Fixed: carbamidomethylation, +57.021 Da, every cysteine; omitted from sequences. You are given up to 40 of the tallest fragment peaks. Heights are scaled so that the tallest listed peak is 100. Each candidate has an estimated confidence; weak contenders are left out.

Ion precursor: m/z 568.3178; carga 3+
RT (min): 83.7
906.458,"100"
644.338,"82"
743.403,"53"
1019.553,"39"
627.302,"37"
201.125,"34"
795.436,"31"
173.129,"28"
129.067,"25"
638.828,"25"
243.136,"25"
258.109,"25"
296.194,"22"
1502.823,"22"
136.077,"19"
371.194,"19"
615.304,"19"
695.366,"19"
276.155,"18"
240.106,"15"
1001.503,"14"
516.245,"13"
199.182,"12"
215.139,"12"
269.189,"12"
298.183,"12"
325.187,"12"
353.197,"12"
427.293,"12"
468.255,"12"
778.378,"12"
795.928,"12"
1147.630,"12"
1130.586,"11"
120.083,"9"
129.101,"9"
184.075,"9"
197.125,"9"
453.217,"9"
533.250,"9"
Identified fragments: y1-18 = 129.101 | immonium Y = 136.077 | a2 = 173.129 | b2 = 201.125 | int(LE-28) = 215.139 | int(LE) = 243.136 | int(EQ) = 258.109 | y2 = 276.155 | b3-18 = 296.194 | int(LEQ) = 371.194 | b4 = 427.293 | int(VPRD) = 468.255 | y5-17 = 627.302 | y10^2 = 638.828 | y5 = 644.338 | y11^2 = 695.366 | y6 = 743.403 | y13^2 = 795.436 | y7 = 906.458 | y8 = 1019.553 | y9-17 = 1130.586 | y9 = 1147.630 | y12 = 1502.823
Best match: LSLLEQIYVPRDEK
Certainty: 99%
PTMs: none | Explained intensity: 75% | Neutral mass: 1701.932 Da | Residues the ladder does not order: P10-D12, E13-K14

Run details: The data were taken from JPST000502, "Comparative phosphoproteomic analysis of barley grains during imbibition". Recorded for this sample: organism: Hordeum vulgare; strain: Golden Promise; material: embryo; extract: phosphopeptide enrichment (HAMMOC, titania). The enzyme used for digestion was trypsin. Acquired on TripleTOF 5600.